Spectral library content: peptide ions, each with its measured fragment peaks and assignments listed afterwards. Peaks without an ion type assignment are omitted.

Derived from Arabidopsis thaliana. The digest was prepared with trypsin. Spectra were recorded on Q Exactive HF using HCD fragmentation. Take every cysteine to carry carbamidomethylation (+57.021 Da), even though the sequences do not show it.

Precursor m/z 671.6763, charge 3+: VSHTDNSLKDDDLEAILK
peak 110.072 I=26 H immonium
peak 129.102 I=100 y1-H2O
peak 130.086 I=13 y1-NH3
peak 147.113 I=35 y1
peak 159.113 I=10 a2
peak 187.108 I=11 b2
peak 260.197 I=35 y2
peak 324.166 I=10 b3
peak 444.318 I=11 y4
peak 580.316 I=11 y10++
peak 609.645 I=41 y16+++
peak 638.654 I=28 y17+++
peak 664.295 I=10 b12++
peak 665.671 I=19 parent-H2O+++
peak 686.447 I=9 y6
peak 741.315 I=11 b7
peak 820.876 I=15 b15++
peak 845.427 I=26 y15++
peak 854.400 I=11 b8
peak 1031.527 I=28 y9
peak 1159.619 I=9 y10
Match confidence: 99%

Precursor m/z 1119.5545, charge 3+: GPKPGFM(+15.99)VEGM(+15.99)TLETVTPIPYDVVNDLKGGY
peak 136.076 I=6 Y immonium
peak 155.081 I=8 b2
peak 215.140 I=8 int. TL
peak 226.155 I=39 int. PK
peak 283.176 I=41 b3
peak 376.151 I=9 int. PYD
peak 424.225 I=15 y4
peak 475.218 I=7 int. PYDV
peak 537.307 I=9 y5
peak 670.329 I=51 y12++
peak 677.294 I=7 int. PGFM(+15.99)VE
peak 753.846 I=7 b14++
peak 766.374 I=22 y7
peak 775.398 I=21 y14++
peak 795.380 I=9 b15-H2O++
peak 804.378 I=20 b15++
peak 830.427 I=7 b8
peak 865.442 I=7 y8
peak 895.439 I=19 b17-H2O++
peak 904.440 I=9 b17++
peak 964.508 I=9 y9
peak 1000.502 I=8 b19-H2O++
peak 1079.550 I=7 y10
peak 1339.654 I=100 y12
peak 1452.731 I=7 y13
peak 1549.795 I=78 y14
peak 1650.851 I=40 y15
Match confidence: 99%

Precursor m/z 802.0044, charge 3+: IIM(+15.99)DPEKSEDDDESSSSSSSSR
peak 102.055 I=11 E immonium
peak 147.077 I=5 int. SS-CO
peak 157.061 I=6 int. SS-H2O
peak 175.071 I=9 int. SS
peak 199.072 I=6 int. SE-H2O
peak 199.181 I=100 a2
peak 217.082 I=8 int. SE
peak 227.176 I=56 b2
peak 231.061 I=5 int. DD
peak 245.077 I=12 int. ED
peak 261.127 I=5 int. IM(+15.99)
peak 262.153 I=6 y2
peak 263.069 I=22 int. M(+15.99)D
peak 332.110 I=6 int. SED
peak 349.185 I=14 y3
peak 355.198 I=10 int. PEK
peak 360.103 I=6 int. EDD
peak 374.211 I=35 b3
peak 376.155 I=10 int. IM(+15.99)D
peak 436.216 I=25 y4
peak 475.131 I=5 int. EDDD
peak 489.238 I=24 b4
peak 523.247 I=47 y5
peak 610.279 I=79 y6
peak 645.278 I=5 b11++
peak 697.312 I=85 y7
peak 702.796 I=19 b12++
peak 715.338 I=6 b6
peak 766.333 I=5 y8-H2O
peak 767.321 I=18 b13++
peak 784.344 I=83 y8
peak 843.427 I=5 b7
peak 845.344 I=5 y16++
peak 853.366 I=5 y9-H2O
peak 871.375 I=87 y9
peak 949.381 I=7 y18-H2O++
peak 958.387 I=26 y18++
peak 982.415 I=6 y10-H2O
peak 1000.418 I=16 y10
peak 1015.894 I=10 y19++
peak 1059.507 I=8 b9
peak 1080.408 I=7 y20-H2O++
peak 1089.421 I=30 y20++
peak 1115.447 I=11 y11
peak 1174.536 I=5 b10
peak 1230.473 I=7 y12
peak 1289.555 I=6 b11
peak 1404.571 I=11 b12
peak 1533.634 I=7 b13
Match confidence: 99%

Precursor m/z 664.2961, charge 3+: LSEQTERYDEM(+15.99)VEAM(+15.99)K
peak 102.055 I=26 E immonium
peak 129.103 I=60 y1-H2O
peak 130.086 I=26 y1-NH3
peak 147.113 I=71 y1
peak 173.128 I=100 a2
peak 183.113 I=23 b2-H2O
peak 201.124 I=66 b2
peak 294.148 I=24 y2
peak 312.155 I=20 b3-H2O
peak 365.185 I=30 y3
peak 494.229 I=22 y4
peak 593.293 I=18 y5
peak 767.336 I=54 y12++
peak 799.360 I=29 y13-CH4SO++
peak 831.371 I=23 y13++
peak 863.886 I=25 y14-CH4SO++
peak 895.886 I=48 y14++
peak 907.405 I=48 y15-CH4SO++
peak 907.900 I=64 y15-CH4SO++ 13C
peak 939.405 I=73 y15++
Match confidence: 99%

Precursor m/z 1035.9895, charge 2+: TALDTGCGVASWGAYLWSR
peak 145.097 I=15 a2
peak 173.092 I=37 b2
peak 175.119 I=13 y1
peak 217.082 I=6 int. DT
peak 229.117 I=5 int. LD
peak 262.151 I=38 y2
peak 286.176 I=10 b3
peak 300.156 I=4 int. ALD
peak 312.155 I=4 int. LDT-H2O
peak 330.166 I=8 int. LDT
peak 401.203 I=20 b4
peak 448.230 I=48 y3
peak 484.241 I=7 b5-H2O
peak 502.252 I=10 b5
peak 541.263 I=7 b6-H2O
peak 559.275 I=7 b6
peak 561.314 I=33 y4
peak 701.290 I=6 b7-H2O
peak 719.304 I=7 b7
peak 724.378 I=25 y5
peak 758.313 I=7 b8-H2O
peak 776.325 I=9 b8
peak 795.416 I=11 y6
peak 847.395 I=7 a9
peak 852.436 I=62 y7
peak 857.383 I=14 b9-H2O
peak 875.392 I=15 b9
peak 928.417 I=7 b10-H2O
peak 946.428 I=7 b10
peak 1015.448 I=4 b11-H2O
peak 1026.988 I=3 parent-H2O++
peak 1038.516 I=36 y8
peak 1125.548 I=60 y9
peak 1196.585 I=100 y10
peak 1295.655 I=13 y11
peak 1352.677 I=37 y12
peak 1512.704 I=16 y13
peak 1569.729 I=26 y14
peak 1670.769 I=12 y15
peak 1785.812 I=8 y16
Match confidence: 99%